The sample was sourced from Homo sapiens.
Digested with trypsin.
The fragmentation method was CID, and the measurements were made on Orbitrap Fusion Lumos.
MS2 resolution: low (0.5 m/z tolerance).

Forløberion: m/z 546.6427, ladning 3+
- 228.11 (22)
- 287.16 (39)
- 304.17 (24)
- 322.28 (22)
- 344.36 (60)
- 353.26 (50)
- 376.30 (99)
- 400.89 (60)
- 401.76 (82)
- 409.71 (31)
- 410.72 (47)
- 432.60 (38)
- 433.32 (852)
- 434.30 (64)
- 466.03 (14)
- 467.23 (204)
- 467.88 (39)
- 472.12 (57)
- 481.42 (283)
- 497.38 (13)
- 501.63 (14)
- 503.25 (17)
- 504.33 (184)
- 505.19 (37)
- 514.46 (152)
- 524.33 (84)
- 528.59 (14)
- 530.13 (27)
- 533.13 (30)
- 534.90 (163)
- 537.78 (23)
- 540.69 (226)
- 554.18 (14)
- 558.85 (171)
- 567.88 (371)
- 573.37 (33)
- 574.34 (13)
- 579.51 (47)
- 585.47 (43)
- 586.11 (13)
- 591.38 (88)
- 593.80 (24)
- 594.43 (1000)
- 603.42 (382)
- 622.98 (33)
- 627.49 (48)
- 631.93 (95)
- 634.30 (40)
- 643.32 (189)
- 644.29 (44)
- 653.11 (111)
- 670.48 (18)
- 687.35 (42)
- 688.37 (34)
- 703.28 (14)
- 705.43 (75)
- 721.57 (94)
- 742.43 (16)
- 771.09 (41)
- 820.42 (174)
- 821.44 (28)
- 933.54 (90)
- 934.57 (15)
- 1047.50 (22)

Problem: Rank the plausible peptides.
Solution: [+229.1629]-C[+57.0215]LMSVINSAGK[+229.1629]
Confidence: 99%

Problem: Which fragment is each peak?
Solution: y5^2+ = 353.26 | y1 = 376.30 | b5-H2O^2+ = 401.76 | y6^2+ = 409.71 | b5^2+ = 410.72 | y2 = 433.32 | y2 isotope = 434.30 | b6^2+ = 467.23 | y3 = 504.33 | y3 isotope = 505.19 | b7^2+ = 524.33 | parent-H2O^3+ = 540.69 | b8-H2O^2+ = 558.85 | b8^2+ = 567.88 | y4-H2O = 573.37 | y4-H2O isotope = 574.34 | y4 = 591.38 | b9-H2O^2+ = 594.43 | b9^2+ = 603.42 | b10-H2O^2+ = 622.98 | b10^2+ = 631.93 | b3 = 634.30 | y5 = 705.43 | b5 = 820.42 | b5 isotope = 821.44 | b6 = 933.54 | b6 isotope = 934.57 | b7 = 1047.50

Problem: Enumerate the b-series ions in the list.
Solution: b3, b5, b6, b7, b8, b9 and b10.

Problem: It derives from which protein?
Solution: Protein lin-54 homolog (LIN54, Q6MZP7), residues 729 to 739.